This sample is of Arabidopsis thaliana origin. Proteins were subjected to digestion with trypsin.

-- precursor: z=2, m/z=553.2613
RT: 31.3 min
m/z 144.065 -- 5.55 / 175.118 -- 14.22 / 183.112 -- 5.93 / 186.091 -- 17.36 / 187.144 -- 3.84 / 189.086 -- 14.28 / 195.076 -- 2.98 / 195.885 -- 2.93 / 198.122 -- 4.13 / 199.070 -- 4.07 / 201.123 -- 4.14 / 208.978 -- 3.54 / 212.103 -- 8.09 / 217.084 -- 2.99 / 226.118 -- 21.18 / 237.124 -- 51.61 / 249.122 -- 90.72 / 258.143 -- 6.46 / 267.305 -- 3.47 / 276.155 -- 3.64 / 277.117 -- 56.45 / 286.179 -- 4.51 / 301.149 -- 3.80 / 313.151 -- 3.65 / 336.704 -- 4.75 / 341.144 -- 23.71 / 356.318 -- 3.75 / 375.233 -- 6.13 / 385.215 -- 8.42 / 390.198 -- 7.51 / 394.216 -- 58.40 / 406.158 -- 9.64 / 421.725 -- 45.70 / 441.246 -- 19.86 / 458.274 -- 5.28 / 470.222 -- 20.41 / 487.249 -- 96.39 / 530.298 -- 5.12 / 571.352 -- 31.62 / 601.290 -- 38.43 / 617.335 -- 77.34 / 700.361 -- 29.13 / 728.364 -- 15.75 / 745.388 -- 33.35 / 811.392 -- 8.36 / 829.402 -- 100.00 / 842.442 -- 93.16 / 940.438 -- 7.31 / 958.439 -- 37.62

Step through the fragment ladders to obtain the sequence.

The precursor at m/z 553.2613 with charge 2+ has a neutral mass of 1104.508 Da.

The y-ion series, read from the C-terminus, with a start of 19.018 (water plus a proton):
y2 276.155: +257.137 = a gap that fits E + K, or R + T (order open)
y3 390.198: +114.043 = N
y4 487.249: +97.051 = P
y5 601.290: +114.041 = N
y6 700.361: +99.071 = V
y7 829.402: +129.041 = E
y8 958.439: +129.037 = E
Intact peptide (MH+) less the final y ion: 147.08 = F

We read the b series from the N-terminus, starting from a proton (1.007):
b2 277.117: +276.110 = a gap that fits E + F (order open)
b3 406.158: +129.041 = E

Reading, N- to C-terminus: FEEVNPN[257.137 Da] (unresolved stretches are given as masses).

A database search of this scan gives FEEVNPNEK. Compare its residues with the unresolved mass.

257.137: EK, 257.138 by calculation
Total: 1104.509 Da calculated, 1104.508 Da from the precursor.

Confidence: very high, 99%
Fragment assignments: int NP = 212.103, a2+ = 249.122, y2-H2O+ = 258.143, y2+ = 276.155, b2+ = 277.117, y5++ = 301.149, int PNE = 341.144, y3+ = 390.198, b3+ = 406.158, y4-NH3+ = 470.222, y4+ = 487.249, y5+ = 601.290, y6+ = 700.361, y7-H2O+ = 811.392, y7+ = 829.402, y8-H2O+ = 940.438, y8+ = 958.439